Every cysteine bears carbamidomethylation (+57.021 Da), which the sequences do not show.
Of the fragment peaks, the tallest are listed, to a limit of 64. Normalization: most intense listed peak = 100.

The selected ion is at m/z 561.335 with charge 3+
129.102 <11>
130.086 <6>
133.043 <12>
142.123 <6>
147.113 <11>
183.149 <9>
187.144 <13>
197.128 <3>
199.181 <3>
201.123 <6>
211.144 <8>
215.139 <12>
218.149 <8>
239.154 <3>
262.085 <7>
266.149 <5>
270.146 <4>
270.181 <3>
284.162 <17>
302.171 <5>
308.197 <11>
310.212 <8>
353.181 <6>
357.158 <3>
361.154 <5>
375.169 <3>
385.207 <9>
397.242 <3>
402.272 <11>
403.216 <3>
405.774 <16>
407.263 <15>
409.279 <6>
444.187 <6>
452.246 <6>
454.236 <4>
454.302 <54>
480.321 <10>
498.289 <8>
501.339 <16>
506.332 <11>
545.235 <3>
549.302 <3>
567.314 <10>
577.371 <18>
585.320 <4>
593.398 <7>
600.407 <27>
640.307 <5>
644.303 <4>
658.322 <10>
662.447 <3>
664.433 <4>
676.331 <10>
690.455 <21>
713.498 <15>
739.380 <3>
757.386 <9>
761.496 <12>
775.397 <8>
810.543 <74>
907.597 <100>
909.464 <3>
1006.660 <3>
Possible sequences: {"ITSLTCVPPIVVALAK": "near certain"}
Chemical formula: C77H136N18O21S; Calculated mass: 1680.9848 Da; Intensity explained: 82%
Labelled peaks:
y1-H2O	129.102
y1-NH3	130.086
Imm-C(cam)	133.043
y1	147.113
int. PI-CO	183.149
a2	187.144
b2-H2O	197.128
y2-NH3	201.123
int. PI	211.144
b2	215.139
y2	218.149
int. TC	262.085
int. VVA	270.181
b3-H2O	284.162
b3	302.171
int. PPI	308.197
int. PIV	310.212
int. CVP	357.158
int. TCV	361.154
int. LTC	375.169
b4-H2O	397.242
y4	402.272
int. TSLT	403.216
y8 2+	405.774
int. VPPI	407.263
int. PIVV	409.279
y9 2+	454.302
int. PIVVA	480.321
b5-H2O	498.289
y5	501.339
int. PPIVV	506.332
int. PPIVVA	577.371
int. PIVVAL	593.398
y6	600.407
b6-H2O	658.322
b6	676.331
y7	713.498
b7-H2O	757.386
b7	775.397
y8	810.543
y9	907.597
y10	1006.660

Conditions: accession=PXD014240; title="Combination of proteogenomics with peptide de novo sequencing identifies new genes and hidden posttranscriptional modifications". This sample is of Sordaria macrospora origin. Sample details: strain: R19027 (wild type); genotype: wild type; genome: PRJNA391581; material: mycelium; time: 7 days; medium: BMM liquid medium; method: trypsin digestion, pH 8. Enzyme used for proteolysis: trypsin.